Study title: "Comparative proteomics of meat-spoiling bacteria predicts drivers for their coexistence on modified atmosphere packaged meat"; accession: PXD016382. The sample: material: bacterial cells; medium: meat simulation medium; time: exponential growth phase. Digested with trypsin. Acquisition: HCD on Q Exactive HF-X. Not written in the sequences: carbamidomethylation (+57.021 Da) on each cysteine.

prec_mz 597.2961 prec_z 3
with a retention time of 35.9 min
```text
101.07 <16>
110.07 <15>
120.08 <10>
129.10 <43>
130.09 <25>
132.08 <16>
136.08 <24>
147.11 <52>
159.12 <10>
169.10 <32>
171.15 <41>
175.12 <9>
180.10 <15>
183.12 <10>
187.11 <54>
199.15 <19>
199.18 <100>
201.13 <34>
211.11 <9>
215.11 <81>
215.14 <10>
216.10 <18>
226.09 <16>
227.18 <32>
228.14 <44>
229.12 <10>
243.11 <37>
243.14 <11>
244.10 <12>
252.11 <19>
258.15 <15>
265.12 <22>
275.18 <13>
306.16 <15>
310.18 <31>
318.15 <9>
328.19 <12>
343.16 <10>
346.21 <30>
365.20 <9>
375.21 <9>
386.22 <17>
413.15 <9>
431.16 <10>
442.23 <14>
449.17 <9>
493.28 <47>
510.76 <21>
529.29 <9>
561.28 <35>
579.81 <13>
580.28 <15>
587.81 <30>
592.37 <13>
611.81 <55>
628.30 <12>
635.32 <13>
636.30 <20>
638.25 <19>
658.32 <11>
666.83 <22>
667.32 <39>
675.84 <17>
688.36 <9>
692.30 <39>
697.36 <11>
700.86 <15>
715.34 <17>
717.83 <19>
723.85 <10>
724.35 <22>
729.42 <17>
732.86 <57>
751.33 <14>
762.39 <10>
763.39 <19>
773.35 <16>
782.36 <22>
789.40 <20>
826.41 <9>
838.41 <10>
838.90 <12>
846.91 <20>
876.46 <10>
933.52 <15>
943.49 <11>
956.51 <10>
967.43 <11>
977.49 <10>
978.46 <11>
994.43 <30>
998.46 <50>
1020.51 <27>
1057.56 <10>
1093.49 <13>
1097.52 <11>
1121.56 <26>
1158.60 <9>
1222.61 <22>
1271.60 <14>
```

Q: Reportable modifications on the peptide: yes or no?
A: No, none to report.

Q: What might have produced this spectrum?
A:
* IIEYSSVGDESGDKYK - 0.99

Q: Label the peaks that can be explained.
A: 129.10 [y1-H2O]; 130.09 [y1-NH3]; 136.08 [immonium Y]; 147.11 [y1]; 199.18 [a2]; 227.18 [b2]; 310.18 [y2]; 636.30 [y12++]; 697.36 [y6]; 717.83 [y13++]; 773.35 [y14-H2O++]; 782.36 [y14++]; 826.41 [y7]; 838.90 [y15++]; 998.46 [y9]; 1097.52 [y10]; 1271.60 [y12]

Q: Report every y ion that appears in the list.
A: y1, y2, y6, y7, y9, y10, y12, y13, y14 and y15.

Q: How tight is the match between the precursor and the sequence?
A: The calculated m/z equals 597.2879; accordingly, the error equals +13.8 ppm.